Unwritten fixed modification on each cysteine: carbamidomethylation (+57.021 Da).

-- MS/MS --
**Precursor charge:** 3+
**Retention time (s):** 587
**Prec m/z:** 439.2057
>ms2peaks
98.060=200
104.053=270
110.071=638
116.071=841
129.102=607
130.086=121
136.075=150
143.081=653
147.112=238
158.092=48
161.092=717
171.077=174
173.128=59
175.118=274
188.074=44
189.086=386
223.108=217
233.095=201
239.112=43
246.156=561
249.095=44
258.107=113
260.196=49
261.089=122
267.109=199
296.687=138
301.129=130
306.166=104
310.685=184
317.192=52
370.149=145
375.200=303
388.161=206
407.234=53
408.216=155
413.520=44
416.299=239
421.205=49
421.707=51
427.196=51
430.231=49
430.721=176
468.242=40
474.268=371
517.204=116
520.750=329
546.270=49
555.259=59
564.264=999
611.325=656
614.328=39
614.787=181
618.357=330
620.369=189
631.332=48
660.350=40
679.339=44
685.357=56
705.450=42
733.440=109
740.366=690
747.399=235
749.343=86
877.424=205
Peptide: STSYHEHVEAR
Reliability: very high
Mods: none
Cleavages seen: 10 of 10
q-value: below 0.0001
Stretches of unproven order: none
Peak annotations:
imm H: 110.071
imm Y: 136.075
y1-17: 158.092
a2: 161.092
b2-18: 171.077
y1: 175.118
b2: 189.086
HE-28 internal: 239.112
y2: 246.156
b3-18: 258.107
HE internal: 267.109
YH internal: 301.129
y5^2: 306.166
SYH-18 internal: 370.149
y3: 375.200
SYH internal: 388.161
y4: 474.268
SYHE internal: 517.204
y8^2: 520.750
y9-18^2: 555.259
y9^2: 564.264
y5: 611.325
y10^2: 614.787
y6: 740.366
y7: 877.424

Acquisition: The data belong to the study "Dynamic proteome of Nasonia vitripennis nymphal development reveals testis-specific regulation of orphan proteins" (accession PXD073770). The sample originates from Nasonia vitripennis. Protease for the digest: trypsin. Instrument for these spectra: Q Exactive HF.